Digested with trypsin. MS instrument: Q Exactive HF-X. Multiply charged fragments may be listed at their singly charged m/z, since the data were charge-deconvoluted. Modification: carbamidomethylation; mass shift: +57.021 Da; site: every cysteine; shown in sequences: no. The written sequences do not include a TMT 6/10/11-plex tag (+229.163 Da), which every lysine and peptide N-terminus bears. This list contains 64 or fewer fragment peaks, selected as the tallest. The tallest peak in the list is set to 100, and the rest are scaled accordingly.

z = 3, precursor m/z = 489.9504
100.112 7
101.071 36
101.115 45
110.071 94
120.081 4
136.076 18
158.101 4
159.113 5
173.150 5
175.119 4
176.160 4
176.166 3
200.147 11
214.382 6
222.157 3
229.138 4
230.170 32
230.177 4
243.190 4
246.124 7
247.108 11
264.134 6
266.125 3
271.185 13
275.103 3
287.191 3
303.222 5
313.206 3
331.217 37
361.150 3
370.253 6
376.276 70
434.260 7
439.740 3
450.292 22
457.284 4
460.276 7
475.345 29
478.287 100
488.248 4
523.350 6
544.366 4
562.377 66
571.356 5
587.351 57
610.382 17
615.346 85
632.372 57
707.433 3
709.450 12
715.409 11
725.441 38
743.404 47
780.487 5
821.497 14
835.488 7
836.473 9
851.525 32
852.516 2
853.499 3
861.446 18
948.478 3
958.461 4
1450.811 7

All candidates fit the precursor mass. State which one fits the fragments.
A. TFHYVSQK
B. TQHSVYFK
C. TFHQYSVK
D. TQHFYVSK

Answer: C
b and y ions matched: 5 for A, 3 for B, 9 for C and 5 for D.

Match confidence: near certain
Explained peaks:
ion	m/z
b2+	478.29
immonium H	110.07
b3+	615.35
y1+	376.28
y3+	562.38
a3+	587.35
b4+	743.40
y4+	725.44
b1+	331.22
immonium Q	101.07
intact tag	230.17
y2+	475.35
a2+	450.29
immonium Y	136.08
a4+	715.41
y5-NH3+	836.47
b2-H2O+	460.28
y5-H2O+	835.49
a1+	303.22
b6-H2O++	488.25
immonium F	120.08
y3-H2O+	544.37
int. HQ	266.13
y5+	853.50
y4-H2O+	707.43